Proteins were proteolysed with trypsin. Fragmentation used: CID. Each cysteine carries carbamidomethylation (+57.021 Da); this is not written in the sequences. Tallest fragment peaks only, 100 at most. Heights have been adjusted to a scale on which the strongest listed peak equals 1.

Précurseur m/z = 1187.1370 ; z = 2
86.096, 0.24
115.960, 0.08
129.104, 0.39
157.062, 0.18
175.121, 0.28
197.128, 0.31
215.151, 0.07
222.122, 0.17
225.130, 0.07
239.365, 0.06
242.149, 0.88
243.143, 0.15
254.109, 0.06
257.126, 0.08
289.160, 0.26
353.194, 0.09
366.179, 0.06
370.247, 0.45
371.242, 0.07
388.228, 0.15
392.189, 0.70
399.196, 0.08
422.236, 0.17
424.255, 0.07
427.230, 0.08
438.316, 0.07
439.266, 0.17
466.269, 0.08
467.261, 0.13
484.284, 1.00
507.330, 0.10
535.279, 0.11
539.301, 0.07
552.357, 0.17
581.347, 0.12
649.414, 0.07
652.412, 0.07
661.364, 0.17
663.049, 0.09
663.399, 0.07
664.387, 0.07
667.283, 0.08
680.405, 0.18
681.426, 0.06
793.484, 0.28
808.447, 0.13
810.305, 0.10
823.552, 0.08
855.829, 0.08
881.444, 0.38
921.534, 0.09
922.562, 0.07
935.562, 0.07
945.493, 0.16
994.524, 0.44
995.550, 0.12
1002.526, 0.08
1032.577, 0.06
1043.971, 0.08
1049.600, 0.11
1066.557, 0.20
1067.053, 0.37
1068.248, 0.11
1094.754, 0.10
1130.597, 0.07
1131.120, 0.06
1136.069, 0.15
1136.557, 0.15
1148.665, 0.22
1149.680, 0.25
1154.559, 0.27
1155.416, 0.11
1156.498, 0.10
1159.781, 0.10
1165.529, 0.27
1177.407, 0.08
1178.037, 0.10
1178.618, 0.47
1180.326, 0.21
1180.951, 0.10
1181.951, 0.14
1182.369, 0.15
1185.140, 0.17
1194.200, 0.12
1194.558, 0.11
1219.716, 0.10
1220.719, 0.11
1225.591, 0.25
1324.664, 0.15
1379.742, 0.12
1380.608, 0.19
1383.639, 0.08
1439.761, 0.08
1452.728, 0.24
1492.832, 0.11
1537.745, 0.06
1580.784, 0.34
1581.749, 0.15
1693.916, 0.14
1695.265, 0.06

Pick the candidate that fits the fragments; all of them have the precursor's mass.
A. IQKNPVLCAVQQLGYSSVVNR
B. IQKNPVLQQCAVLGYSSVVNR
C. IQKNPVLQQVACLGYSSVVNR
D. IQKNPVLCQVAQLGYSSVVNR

The answer is C. Ion types: b and y; matched: 19 for A, 23 for B, 27 for C and 19 for D.

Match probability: 99%
Ion assignments: 175.121 [y_1], 289.160 [y_2], 388.228 [y_3], 661.364 [y_6], 881.444 [y_8], 994.524 [y_9], 1154.559 [y_10], 1225.591 [y_11], 1324.664 [y_12], 1452.728 [y_13], 1580.784 [y_14], 945.493 [y_17++], 1002.526 [y_18++], 1066.557 [y_19++], 1130.597 [y_20++], 242.149 [b_2], 370.247 [b_3], 484.284 [b_4], 581.347 [b_5], 680.405 [b_6], 793.484 [b_7], 921.534 [b_8], 1049.600 [b_9], 1148.665 [b_10], 1219.716 [b_11], 1379.742 [b_12], 1492.832 [b_13], 1136.557 [y_10-H2O], 466.269 [b_4-H2O], 467.261 [b_4-NH3], 1032.577 [b_9-NH3], 652.412 [a_6], 1178.618 [prec-NH3++], 197.128 [internal PV], 215.151 [internal KN-CO], 243.143 [internal KN], 424.255 [internal NPVL], 427.230 [internal QQVA], 439.266 [internal KNPV], 86.096 [immonium L/I], 1067.053 [y_19++ isotope], 1220.719 [b_11 isotope]